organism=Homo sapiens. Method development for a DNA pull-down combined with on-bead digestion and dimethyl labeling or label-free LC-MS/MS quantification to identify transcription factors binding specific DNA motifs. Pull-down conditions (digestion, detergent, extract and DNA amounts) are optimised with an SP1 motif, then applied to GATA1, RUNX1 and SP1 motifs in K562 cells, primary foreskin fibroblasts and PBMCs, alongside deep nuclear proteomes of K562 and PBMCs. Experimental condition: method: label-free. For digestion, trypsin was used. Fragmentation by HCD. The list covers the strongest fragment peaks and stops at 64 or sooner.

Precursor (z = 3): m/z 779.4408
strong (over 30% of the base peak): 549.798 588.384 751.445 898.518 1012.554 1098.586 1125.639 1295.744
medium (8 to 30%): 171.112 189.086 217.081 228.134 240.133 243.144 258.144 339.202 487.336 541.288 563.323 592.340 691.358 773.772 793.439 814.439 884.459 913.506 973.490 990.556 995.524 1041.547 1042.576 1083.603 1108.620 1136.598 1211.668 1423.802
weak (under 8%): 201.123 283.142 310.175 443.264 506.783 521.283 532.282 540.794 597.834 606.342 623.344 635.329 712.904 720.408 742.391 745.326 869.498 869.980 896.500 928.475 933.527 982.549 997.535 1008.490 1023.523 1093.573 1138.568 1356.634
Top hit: GLSVNKNTVQGIINFYTALRK
Reliability: confident
Monoisotopic mass: 2335.3012 Da | Precursor mass error: -0.3 ppm | Cleavages seen: 14 of 20 | Source protein: Midasin (MDN1, Q9NU22) | Location: 926-946 | Organism: Homo sapiens | Order taken from the database: G1-L2, K6-T8, A18-K21
Assigned peaks:
| m/z | ion |
|---|---|
| 1012.554 | y8 |
| 1125.639 | y9 |
| 751.445 | y6 |
| 898.518 | y7 |
| 1098.586 | b11 |
| 588.384 | y5 |
| 549.798 | b11(2+) |
| 1295.744 | y11 |
| 913.506 | b9 |
| 1211.668 | b12 |
| 814.439 | b8 |
| 1423.802 | y12 |
| 990.556 | y17(2+) |
| 563.323 | y9(2+) |
| 228.134 | int(VQ) |
| 171.112 | b2 |
| 258.144 | b3 |
| 487.336 | y4 |
| 541.288 | b11-NH3(2+) |
| 995.524 | y8-NH3 |
| 1108.620 | y9-NH3 |
| 339.202 | b4-H2O |
| 240.133 | b3-H2O |
| 1083.603 | y19(2+) |
| 243.144 | int(NK) |
| 793.439 | b15(2+) |
| 773.772 | parent-NH3(3+) |
| 201.123 | int(LS) |
| 506.783 | y8(2+) |
| 606.342 | b12(2+) |
| 933.527 | y16(2+) |
| 597.834 | b12-NH3(2+) |
| 540.794 | b11-H2O(2+) |
| 521.283 | b10(2+) |